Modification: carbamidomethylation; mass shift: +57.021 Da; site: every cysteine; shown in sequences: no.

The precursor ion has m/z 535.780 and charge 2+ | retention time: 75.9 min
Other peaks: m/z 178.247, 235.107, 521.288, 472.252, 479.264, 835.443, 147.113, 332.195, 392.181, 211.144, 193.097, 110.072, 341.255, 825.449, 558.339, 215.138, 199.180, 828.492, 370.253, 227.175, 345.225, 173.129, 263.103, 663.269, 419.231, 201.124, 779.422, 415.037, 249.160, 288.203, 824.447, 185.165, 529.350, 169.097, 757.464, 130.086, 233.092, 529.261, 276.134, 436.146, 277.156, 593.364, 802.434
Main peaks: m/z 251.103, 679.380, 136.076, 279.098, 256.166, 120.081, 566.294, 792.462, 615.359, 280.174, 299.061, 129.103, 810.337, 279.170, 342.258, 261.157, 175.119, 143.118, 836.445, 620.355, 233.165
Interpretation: DYILSFANK (almost certain)
Bonds covered: 7 of 8; Precursor neutral mass: 1069.545 Da; Residues the ladder does not order: D1-Y2
Fragment ions: a(2) 251.103; y(6) 679.380; Imm-Y 136.076; b(2) 279.098; Imm-F 120.081; y(5) 566.294; y(7) 792.462; y(1)-H2O 129.103; y(2) 261.157; int SF 235.107; y(4) 479.264; y(1) 147.113; y(3) 332.195; b(3) 392.181; int IL-CO 199.180; int IL 227.175; int LS-CO 173.129; int LSFA 419.231; int LS 201.124; int YI-CO 249.160; y(1)-NH3 130.086; int YI 277.156
Another precursor seems to contribute: HGGIVGVFGYGGGVIGR, charge 3, m/z 534.62; its peaks: y(1) 175.119; y(3) 345.225; y(6) 558.339; y(7) 615.359; b(7) 620.355; b(9) 824.447; y(9) 835.443

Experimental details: Sample species: Moorella thermoacetica ATCC 39073. The sample: strain: ATCC 39073. The digestion used trypsin. Mass spectrometer Orbitrap Fusion Lumos, fragmentation HCD.